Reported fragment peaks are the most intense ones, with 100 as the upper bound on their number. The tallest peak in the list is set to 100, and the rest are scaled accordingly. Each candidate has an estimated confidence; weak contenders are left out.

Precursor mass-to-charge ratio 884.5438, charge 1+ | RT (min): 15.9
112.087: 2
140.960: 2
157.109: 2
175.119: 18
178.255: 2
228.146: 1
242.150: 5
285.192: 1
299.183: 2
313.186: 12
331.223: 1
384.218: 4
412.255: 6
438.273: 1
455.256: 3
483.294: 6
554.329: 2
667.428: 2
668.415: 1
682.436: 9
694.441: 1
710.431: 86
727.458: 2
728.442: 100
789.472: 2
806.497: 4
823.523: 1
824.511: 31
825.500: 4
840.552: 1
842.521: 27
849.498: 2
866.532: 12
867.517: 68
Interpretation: AVAAVAARR
Match probability: 0.80
Also possible: SPKVAARR (0.15)
The evidence is split between these peptides.
Assignments (top candidate):
175.119,y_1
331.223,y_2
242.150,b_3
313.186,b_4
412.255,b_5
483.294,b_6
554.329,b_7
710.431,b_8
157.109,y_1-H2O
285.192,a_4
682.436,a_8
866.532,parent-H2O
867.517,parent-NH3
228.146,int(AR)
299.183,int(AAR)
112.087,imm(R-NH3)

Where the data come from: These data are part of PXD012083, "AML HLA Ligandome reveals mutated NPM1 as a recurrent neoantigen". Source organism: Homo sapiens. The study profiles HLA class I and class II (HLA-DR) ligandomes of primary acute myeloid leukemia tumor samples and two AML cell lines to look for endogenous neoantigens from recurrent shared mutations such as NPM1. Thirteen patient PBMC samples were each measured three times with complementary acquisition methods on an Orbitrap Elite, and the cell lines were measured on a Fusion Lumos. Experimental condition: clinical group: acute myeloid leukemia; extract: HLA-bound peptides (immunoprecipitation). A protease was not used on the sample before the peptides were measured. Tandem mass spectra were obtained by HCD.